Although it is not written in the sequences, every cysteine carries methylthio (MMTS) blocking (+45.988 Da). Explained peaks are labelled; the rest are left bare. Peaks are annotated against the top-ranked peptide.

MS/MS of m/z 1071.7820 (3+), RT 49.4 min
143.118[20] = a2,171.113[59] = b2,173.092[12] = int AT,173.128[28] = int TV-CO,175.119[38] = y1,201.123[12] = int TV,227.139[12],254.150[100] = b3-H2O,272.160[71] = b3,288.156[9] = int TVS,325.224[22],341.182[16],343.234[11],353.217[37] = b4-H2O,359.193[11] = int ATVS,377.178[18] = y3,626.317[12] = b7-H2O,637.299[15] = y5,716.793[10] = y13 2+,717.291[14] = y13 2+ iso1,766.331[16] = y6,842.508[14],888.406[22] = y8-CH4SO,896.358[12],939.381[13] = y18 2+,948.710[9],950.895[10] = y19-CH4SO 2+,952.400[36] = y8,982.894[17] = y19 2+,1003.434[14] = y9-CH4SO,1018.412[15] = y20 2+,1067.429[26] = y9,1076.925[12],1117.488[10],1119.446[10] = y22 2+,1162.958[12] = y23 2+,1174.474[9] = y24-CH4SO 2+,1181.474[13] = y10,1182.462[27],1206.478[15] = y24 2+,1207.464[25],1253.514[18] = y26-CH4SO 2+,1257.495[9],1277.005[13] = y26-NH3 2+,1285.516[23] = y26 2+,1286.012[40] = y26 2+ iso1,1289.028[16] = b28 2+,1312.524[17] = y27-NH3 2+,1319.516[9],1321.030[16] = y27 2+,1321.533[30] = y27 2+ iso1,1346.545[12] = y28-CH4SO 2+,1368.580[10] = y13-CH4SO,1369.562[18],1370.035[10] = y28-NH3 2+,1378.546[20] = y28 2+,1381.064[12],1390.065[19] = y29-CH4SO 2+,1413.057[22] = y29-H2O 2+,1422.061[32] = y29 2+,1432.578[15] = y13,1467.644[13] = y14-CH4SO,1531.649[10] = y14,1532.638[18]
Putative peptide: VATVSN(deam)AGTSSSDASSSGDVGGHNDGEELM(ox)SDR - strong, 85%
Elemental formula: C123H197N39O60S
Precursor error: -1.3 ppm
Intensity explained: 81%
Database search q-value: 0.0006
Residues whose order the peaks leave open: V1-A2, G8-T9, S12-D13, S16-D19, G21-H23, G26-E27, L29-M30, S31-D32

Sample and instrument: Species sampled: Marchantia polymorpha. Digestion protease: trypsin. Instrument used: Orbitrap Exploris 480. Fragmentation used: HCD.